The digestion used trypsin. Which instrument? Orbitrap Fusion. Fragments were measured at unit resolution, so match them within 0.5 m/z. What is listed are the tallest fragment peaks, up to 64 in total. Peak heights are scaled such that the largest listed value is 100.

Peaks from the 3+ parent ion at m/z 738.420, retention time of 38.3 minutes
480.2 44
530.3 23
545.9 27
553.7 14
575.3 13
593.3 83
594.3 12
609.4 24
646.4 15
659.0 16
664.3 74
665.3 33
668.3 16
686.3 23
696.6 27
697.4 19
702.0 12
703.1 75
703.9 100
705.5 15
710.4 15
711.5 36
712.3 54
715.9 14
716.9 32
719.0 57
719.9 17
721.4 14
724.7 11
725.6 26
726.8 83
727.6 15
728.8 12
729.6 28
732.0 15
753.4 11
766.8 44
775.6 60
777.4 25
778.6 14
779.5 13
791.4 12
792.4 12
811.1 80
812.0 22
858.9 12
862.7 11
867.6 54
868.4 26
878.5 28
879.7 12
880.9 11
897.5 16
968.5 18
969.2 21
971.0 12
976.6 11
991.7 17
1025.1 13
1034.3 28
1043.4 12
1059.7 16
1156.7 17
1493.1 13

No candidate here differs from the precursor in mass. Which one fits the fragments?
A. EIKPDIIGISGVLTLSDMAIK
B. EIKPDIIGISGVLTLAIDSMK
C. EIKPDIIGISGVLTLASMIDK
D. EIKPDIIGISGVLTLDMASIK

B fits best.

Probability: 99%
Annotation:
480.2: y4
545.9: y10^2+
593.3: y5
594.3: y5 13C
664.3: y6
665.3: y6 13C
668.3: b13^2+ or a6
703.1: y14^2+
719.0: b14^2+
775.6: b15^2+
777.4: y7
778.6: y7 13C
811.1: b16^2+
867.6: b17^2+
878.5: y8
879.7: y8 13C
968.5: b19^2+
1025.1: b20-H2O^2+
1034.3: b20^2+